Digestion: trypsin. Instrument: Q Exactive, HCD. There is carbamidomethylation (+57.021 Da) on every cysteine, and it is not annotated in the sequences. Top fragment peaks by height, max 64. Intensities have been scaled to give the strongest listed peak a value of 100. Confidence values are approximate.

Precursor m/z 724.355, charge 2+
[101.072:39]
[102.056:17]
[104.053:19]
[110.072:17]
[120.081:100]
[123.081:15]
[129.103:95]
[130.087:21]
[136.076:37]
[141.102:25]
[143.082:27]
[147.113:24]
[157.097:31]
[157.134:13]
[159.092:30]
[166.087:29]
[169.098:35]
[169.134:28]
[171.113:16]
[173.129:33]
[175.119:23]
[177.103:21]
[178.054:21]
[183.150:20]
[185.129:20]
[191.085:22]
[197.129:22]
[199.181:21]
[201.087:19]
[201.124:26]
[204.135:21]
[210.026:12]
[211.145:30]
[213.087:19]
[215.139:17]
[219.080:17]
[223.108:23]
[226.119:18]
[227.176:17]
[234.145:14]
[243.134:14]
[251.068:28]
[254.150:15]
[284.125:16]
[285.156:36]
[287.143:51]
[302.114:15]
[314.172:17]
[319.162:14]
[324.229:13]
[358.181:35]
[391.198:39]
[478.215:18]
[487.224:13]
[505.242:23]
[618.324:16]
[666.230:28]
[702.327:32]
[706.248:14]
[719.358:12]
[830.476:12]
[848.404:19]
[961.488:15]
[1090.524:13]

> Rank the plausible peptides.
[+42.0106]-MLAELQELDESK (0.98)

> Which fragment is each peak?
101.07 = imm. Q, 102.06 = imm. E, 104.05 = imm. M, 129.10 = y1-H2O+, 130.09 = y1-NH3+, 147.11 = y1+, 234.15 = y2+, 287.14 = b2+, 358.18 = b3+, 478.22 = y4+, 487.22 = b4+, 702.33 = y6-H2O+, 848.40 = y7+, 961.49 = y8+, 1090.52 = y9+

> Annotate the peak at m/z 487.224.
m/z 487.224 is identified as b4+, representing the first 4 residues (MLAE), charge 1+.

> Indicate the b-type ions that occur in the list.
b2, b3 and b4.

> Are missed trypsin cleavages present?
The peptide contains none.